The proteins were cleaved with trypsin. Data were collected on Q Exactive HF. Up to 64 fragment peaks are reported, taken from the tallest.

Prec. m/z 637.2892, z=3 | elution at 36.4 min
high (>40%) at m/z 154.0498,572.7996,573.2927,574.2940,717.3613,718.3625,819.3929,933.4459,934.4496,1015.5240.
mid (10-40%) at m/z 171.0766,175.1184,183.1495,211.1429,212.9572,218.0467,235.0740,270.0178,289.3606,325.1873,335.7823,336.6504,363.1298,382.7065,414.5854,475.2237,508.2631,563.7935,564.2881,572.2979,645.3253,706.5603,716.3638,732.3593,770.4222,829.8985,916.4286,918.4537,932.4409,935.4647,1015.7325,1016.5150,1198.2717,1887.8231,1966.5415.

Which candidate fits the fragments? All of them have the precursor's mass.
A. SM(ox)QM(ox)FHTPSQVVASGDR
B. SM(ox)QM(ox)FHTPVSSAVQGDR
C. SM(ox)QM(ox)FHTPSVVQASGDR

B - SM(ox)QM(ox)FHTPVSSAVQGDR. Matched b and y ions: 6 for A, 11 for B and 7 for C.

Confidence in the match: very strong
Ions assigned: 171.0766 b2-CH4SO; 175.1184 y1; 235.0740 b2; 363.1298 b3; 475.2237 y4; 508.2631 y10++; 574.2940 y5; 645.3253 y6; 732.3593 y7; 819.3929 y8; 918.4537 y9; 1015.5240 y10